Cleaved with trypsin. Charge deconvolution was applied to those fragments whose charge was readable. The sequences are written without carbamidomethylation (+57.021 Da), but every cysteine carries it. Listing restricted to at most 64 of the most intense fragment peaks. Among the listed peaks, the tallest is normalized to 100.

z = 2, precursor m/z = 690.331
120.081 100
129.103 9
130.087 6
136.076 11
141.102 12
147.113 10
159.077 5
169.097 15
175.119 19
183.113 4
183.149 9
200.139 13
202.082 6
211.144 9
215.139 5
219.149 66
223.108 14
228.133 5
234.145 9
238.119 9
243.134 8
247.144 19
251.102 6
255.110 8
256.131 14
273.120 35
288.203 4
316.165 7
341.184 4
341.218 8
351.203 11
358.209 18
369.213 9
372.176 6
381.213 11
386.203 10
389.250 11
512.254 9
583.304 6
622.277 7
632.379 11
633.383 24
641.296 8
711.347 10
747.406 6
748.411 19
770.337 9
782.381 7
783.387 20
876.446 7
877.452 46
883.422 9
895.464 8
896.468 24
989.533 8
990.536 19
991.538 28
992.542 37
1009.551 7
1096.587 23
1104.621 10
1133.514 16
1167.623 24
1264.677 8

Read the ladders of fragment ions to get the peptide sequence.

The precursor, m/z 690.331 with charge state 2+, has neutral mass 1378.647 Da.

The y-ion series, read from the C-terminus, with a start of 19.018 (water plus a proton):
y1 147.113: +128.095 = K
y2 234.145: +87.032 = S
y3 381.213: +147.068 = F
y4 512.254: +131.041 = M
y5 641.296: +129.042 = E
y6 770.337: +129.041 = E
y7 883.422: +113.085 = L/I
y9 1133.514: +250.092 = a gap that could be S + Y
From the final y ion to the whole peptide (MH+): 246.14 = a gap that could be F + V

What the steps support is [246.14 Da][250.092 Da]LEEMFSK; they leave the rest open. Each L may be isoleucine.

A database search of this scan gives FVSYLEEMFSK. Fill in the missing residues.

The gap of 246.14 is FV, calculated 246.137.
The gap of 250.092 is SY, calculated 250.095.
Peptide mass: 1378.648 Da (calculated).

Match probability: 99%
Interpreted peaks: y1 (147.113), y2 (234.145), y3 (381.213), y4 (512.254), y5 (641.296), y6 (770.337), y7 (883.422), y9 (1133.514), b2 (247.144), y1-H2O (129.103), y1-NH3 (130.087), b3-H2O (316.165), a2 (219.149), LEE internal (372.176), imm F (120.081), imm Y (136.076)